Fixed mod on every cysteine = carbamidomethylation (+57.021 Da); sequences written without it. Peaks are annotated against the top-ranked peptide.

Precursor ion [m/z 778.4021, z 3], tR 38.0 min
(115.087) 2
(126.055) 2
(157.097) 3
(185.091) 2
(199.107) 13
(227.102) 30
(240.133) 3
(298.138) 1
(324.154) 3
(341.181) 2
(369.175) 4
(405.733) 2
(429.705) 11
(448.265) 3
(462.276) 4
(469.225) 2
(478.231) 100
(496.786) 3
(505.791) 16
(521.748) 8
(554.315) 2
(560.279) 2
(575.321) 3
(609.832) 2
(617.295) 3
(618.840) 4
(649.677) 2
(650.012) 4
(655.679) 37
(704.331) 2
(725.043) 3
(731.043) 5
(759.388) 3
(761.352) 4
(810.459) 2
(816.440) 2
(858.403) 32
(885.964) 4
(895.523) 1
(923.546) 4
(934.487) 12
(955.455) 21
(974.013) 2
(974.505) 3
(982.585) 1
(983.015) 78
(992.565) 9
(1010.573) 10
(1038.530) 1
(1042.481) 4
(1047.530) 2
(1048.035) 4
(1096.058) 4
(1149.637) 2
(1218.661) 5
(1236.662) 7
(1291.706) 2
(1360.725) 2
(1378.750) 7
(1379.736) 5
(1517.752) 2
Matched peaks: 115.09 a2, 157.10 internal SP-CO, 185.09 internal SP, 199.11 internal PE-CO, 227.10 internal PE, 240.13 b3, 298.14 internal APE, 324.15 internal PEP, 341.18 a4, 369.18 b4, 429.71 y10²⁺, 448.27 internal PPPR, 469.23 y11-H2O²⁺, 478.23 y11²⁺, 521.75 y12²⁺, 560.28 y6, 617.30 y7, 704.33 y8, 731.04 y23³⁺, 759.39 y17²⁺, 761.35 y9, 816.44 b8, 858.40 y10, 885.96 y19²⁺, 934.49 y20²⁺, 955.46 y11, 974.01 y21-H2O²⁺, 974.51 y21-NH3²⁺, 983.02 y21²⁺, 1038.53 y22-H2O²⁺, 1042.48 y12, 1047.53 y22²⁺, 1048.04 y22²⁺ M+1, 1096.06 y23²⁺, 1291.71 b13, 1360.73 b14-H2O, 1378.75 b14, 1517.75 y17
Interpretation: AAPEPPPRPPPALSPPGSGPGSGSR (99%)
Monoisotopic mass: 2332.1924 Da; Precursor error: -3.4 ppm; Matched intensity: 75%; Bond coverage: 13 of 24; Protein's organism: Homo sapiens; Neutral mass: 2332.184 Da

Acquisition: The sample material stems from Homo sapiens. MS/MS fragmentation: HCD.